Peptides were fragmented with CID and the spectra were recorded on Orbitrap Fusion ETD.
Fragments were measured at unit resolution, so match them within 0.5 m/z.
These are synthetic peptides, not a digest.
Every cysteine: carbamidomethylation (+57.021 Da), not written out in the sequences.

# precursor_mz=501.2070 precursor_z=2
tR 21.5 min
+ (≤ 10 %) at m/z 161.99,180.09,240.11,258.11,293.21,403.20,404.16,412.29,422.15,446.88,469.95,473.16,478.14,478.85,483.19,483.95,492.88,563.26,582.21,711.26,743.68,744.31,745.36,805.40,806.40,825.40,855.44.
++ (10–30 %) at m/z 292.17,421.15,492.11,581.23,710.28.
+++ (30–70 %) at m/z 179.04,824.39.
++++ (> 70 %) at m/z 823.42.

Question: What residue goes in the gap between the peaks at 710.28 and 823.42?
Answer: The gap is 113.14, which matches leucine or isoleucine (L/I), residue mass 113.08.

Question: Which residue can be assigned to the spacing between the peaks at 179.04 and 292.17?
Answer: The separation is 113.13, consistent with leucine or isoleucine (L/I) at residue mass 113.08.

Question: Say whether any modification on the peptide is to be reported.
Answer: No, none to report.

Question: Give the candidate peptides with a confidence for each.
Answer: KEYCELC
Probability correct: 98%

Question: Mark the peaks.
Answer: b6 at 823.42, y1 at 179.04, b6 M+1 at 824.39, b5 at 710.28, prec-H2O++ at 492.11, y4 or b4 at 581.23, y3 or b3 at 421.15, y2 at 292.17, y5 at 744.31, b5 M+1 at 711.26, b2-H2O at 240.11, y1-NH3 at 161.99, b6++ at 412.29, y5 M+1 at 745.36, b2 at 258.11

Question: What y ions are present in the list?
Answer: y1, y2 and y5.

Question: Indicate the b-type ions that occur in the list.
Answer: b2, b5 and b6.

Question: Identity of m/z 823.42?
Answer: m/z 823.42 = b6; the first 6 residues (KEYCEL), charge 1+.